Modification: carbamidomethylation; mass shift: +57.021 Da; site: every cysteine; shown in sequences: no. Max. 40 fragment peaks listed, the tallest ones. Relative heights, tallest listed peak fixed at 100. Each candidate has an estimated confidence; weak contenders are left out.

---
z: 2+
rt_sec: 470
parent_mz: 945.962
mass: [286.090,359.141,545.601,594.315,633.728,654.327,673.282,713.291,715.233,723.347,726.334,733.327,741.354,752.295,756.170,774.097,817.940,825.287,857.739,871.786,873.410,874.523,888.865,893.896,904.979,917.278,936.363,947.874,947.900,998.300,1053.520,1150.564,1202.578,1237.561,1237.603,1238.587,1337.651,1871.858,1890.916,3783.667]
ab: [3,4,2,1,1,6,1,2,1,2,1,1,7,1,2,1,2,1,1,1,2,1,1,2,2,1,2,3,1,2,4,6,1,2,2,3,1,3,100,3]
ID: CPTPVVSPPSTNPPSEPK
ID confidence: fairly high
Other possibilities: none in contention
PTMs: only the fixed ones; Molecular formula: C82H131N21O28S; Theoretical neutral mass: 1889.9193 Da; Explained intensity: 70%; Bonds covered: 5 of 17; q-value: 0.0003; From protein: Lymphocyte antigen 6K (Ly6k, Q9CWP4); Protein's organism: Mus musculus
Peak identities: 1053.520 [y10]; 1150.564 [y11]; 359.141 [b3]; 654.327 [b6]; 741.354 [b7]; 1237.603 [b12]; 723.347 [b7-H2O]; 1890.916 [precursor]

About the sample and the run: The sample derives from Mus musculus. The digesting enzyme was trypsin. Recorded on timsTOF Pro.